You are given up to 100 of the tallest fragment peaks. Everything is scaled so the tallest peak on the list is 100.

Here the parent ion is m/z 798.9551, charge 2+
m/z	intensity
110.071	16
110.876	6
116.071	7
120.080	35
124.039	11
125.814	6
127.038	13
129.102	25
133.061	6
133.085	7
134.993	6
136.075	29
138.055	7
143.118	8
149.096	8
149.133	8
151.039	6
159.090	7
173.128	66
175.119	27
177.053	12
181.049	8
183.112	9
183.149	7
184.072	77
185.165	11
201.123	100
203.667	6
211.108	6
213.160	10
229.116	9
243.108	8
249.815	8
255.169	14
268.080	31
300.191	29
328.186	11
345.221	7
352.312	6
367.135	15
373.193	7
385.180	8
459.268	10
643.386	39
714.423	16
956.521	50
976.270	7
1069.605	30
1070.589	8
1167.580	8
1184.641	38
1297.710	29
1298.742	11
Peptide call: SLVLDLNQAAINGIR - 0.99
PTMs: none; Molecular formula: C69H121N21O22; Calculated monoisotopic mass: 1595.8995 Da; Precursor mass error: -2.4 ppm; Bond coverage: 10 of 14; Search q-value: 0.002
Fragment matches: a2+ (173.128); y1+ (175.119); b2-H2O+ (183.112); int. LV-CO (185.165); b2+ (201.123); int. LV (213.160); int. LD (229.116); int. NQ (243.108); b3+ (300.191); int. VLD (328.186); y3+ (345.221); int. NQAA (385.180); y4+ (459.268); y6+ (643.386); y7+ (714.423); y9+ (956.521); y10+ (1069.605); y11+ (1184.641); y12+ (1297.710)

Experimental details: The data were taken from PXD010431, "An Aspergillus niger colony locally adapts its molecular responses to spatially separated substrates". Sample species: Aspergillus niger. Recorded for this sample: extract: tryptic peptides. The sample was digested using trypsin. Spectrometer: Q Exactive.